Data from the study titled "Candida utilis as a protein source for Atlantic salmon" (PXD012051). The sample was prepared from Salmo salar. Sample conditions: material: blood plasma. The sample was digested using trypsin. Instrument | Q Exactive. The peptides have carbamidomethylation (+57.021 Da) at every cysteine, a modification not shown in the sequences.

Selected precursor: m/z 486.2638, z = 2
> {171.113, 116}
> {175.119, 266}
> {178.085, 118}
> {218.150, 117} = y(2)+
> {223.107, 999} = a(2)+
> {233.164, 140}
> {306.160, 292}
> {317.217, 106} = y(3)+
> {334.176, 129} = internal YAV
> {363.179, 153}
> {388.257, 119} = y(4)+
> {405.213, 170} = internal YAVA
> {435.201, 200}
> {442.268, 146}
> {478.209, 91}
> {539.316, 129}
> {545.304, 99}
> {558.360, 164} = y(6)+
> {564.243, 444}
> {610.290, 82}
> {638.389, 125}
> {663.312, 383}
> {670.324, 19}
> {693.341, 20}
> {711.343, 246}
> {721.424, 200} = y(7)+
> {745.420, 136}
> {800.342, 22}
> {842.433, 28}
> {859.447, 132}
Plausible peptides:
- SYYAVAVAK, secure
Precursor mass error: +0.7 ppm | Matched intensity: 37% | Observed mass: 970.513 Da | Specificity: one end was not made by the enzyme | Residues the ladder does not order: S1-Y2, A4-V5, A8-K9